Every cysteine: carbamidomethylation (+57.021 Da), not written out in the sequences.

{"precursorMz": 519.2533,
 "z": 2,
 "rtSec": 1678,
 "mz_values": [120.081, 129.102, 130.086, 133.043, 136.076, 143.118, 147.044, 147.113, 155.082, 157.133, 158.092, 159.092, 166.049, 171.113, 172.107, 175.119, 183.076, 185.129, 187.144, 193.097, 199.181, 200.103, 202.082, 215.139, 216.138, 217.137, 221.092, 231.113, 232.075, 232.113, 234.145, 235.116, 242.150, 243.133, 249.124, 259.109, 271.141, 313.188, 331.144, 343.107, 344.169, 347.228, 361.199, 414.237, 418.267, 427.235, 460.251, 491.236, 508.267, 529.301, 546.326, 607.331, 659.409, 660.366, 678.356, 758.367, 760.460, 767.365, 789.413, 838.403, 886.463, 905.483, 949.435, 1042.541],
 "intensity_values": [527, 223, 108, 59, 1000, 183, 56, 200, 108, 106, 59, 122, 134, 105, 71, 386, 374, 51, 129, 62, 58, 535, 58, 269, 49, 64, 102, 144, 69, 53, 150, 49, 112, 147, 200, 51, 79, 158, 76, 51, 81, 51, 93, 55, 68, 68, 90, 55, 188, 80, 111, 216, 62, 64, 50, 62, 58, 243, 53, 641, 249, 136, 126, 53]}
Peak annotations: 120.08 immonium F | 133.04 immonium C(cam) | 158.09 y1-NH3 | 159.09 immonium W | 172.11 a2 | 175.12 y1 | 183.08 b2-NH3 | 200.10 b2 | 232.08 AC internal | 271.14 b3 | 331.14 ACV internal | 344.17 y2-NH3 | 361.20 y2 | 491.24 y3-NH3 | 508.27 y3 | 607.33 y4 | 767.37 y5 | 838.40 y6 | 949.44 y7-NH3
Sequence: AQACVFWR 99%
Molecular formula: C47H68N14O11S
Monoisotopic mass: 1036.4913 Da
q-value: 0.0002
Observed mass: 1036.492 Da
Another precursor seems to contribute: YGTPPHGGLAFGLDR/3 at m/z 519.93, with 221.09 b2 | 460.25 y4 | 678.36 y6 | 905.48 y9 | 1042.54 y10

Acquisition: The sample material stems from Gallus gallus. Sample details: material: enrichment culture cell pellet from caecal digesta; treatment: 13C-labelled myo-inositol, 1 mM; dose: 1 mM; time: 8 hour incubation; medium: anaerobic minimal medium, 39 °C. The protease used was trypsin. Setup: Q Exactive HF, HCD.